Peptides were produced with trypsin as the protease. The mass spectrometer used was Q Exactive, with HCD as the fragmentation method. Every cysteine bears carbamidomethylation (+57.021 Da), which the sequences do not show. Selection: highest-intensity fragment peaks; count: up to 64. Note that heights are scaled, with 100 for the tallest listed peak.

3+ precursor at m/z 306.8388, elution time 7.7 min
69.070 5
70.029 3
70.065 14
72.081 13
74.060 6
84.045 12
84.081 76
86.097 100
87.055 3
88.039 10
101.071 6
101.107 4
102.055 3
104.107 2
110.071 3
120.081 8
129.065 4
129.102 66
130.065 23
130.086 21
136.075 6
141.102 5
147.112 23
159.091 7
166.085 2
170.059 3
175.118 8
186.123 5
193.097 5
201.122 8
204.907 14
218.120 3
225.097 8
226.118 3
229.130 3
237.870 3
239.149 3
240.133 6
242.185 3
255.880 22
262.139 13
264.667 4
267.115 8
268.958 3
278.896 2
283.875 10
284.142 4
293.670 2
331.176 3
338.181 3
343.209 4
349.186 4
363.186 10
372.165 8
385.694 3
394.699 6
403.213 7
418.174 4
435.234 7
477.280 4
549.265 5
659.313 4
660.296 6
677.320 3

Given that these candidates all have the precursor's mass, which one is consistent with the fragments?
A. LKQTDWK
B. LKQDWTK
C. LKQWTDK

C (LKQWTDK). Ion matches (b and y): 6 for A, 6 for B and 8 for C.

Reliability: 0.99
Peak labels: 147.112 = y1; 74.060 = y1^2; 262.139 = y2; 363.186 = y3; 549.265 = y4; 677.320 = y5; 403.213 = y6^2; 242.185 = b2; 129.102 = y1-H2O; 130.086 = y1-NH3; 659.313 = y5-H2O; 660.296 = y5-NH3; 394.699 = y6-NH3^2; 84.045 = imm(Q-NH3); 84.081 = imm(K-NH3); 86.097 = imm(L/I); 88.039 = imm(D); 101.071 = imm(Q); 101.107 = imm(K); 159.091 = imm(W)